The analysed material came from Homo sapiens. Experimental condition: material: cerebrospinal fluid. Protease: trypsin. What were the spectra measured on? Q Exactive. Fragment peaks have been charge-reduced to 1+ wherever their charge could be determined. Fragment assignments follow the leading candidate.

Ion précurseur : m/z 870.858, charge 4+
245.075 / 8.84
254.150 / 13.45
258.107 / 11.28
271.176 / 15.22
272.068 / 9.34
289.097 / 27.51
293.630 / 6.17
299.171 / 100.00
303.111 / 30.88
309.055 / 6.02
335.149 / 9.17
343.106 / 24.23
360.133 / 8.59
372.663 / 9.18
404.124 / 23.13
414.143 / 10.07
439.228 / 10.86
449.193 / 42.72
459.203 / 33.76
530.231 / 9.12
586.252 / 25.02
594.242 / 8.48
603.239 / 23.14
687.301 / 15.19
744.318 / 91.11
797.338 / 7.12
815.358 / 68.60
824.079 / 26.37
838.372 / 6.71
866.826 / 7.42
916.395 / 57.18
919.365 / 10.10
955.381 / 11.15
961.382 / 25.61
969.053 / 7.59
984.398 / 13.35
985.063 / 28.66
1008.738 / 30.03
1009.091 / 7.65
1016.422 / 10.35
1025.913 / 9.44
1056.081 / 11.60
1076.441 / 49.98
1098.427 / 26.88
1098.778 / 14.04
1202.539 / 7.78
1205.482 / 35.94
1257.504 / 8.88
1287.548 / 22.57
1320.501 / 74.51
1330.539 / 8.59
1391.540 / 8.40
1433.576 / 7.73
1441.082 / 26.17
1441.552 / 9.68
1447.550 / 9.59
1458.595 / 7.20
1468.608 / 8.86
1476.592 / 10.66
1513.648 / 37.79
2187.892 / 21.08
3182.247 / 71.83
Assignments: 335.149 = y(2), 449.193 = y(3), 586.252 = y(4), 293.630 = y(4)^2, 687.301 = y(5), 744.318 = y(6), 372.663 = y(6)^2, 815.358 = y(7), 916.395 = y(8), 1076.441 = y(9), 1205.482 = y(10), 603.239 = y(10)^2, 1320.501 = y(11), 1433.576 = y(12), 1330.539 = y(22)^2, 984.398 = y(25)^3, 3182.247 = y(27), 299.171 = b(2), 459.203 = b(3), 797.338 = y(7)-H2O, 594.242 = y(10)-H2O^2, 1016.422 = y(17)-H2O^2, 1257.504 = y(21)-NH3^2, 271.176 = a(2), 245.075 = int DE, 258.107 = int EQ, 289.097 = int QC(+57.02), 303.111 = int C(+57.02)AA, 360.133 = int QC(+57.02)A, 404.124 = int C(+57.02)QD
Assignment: (+57.02)-IQC(+57.02)AAGYEQSEHNVC(+57.02)QDIDEC(+57.02)TAGTHNC(+57.02)R
Confidence: 0.70